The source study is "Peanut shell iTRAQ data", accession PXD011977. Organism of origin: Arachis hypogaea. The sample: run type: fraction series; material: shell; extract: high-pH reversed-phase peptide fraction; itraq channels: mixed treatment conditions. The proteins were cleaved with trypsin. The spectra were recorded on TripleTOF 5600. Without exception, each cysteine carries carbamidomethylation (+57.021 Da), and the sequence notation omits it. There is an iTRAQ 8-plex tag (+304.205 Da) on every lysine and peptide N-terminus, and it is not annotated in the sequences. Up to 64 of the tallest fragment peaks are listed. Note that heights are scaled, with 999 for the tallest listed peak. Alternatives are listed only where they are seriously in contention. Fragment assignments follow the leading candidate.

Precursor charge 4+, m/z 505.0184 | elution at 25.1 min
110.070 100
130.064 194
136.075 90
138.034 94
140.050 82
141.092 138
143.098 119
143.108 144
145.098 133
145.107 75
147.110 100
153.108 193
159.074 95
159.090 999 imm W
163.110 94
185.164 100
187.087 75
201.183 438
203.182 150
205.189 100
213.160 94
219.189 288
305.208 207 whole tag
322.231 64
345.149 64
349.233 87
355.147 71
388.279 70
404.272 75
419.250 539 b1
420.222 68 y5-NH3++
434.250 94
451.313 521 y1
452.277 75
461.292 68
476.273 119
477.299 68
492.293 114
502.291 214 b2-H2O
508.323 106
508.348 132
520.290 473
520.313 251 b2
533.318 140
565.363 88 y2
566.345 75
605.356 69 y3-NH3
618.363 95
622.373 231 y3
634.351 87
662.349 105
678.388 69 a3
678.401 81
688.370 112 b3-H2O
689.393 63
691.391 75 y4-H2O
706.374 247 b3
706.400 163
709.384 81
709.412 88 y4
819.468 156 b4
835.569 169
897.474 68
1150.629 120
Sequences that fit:
1. NTWIVADGFSGNK 0.99
Mods: only the fixed ones
Elemental formula: C77[13C]14H141N23[15N]2O26
Calculated mass: 2016.0890 Da
Share of listed intensity explained: 40%
Backbone bonds with an ion: 8 of 12
Observed mass: 2016.044 Da
Residues whose order the peaks leave open: V5-F9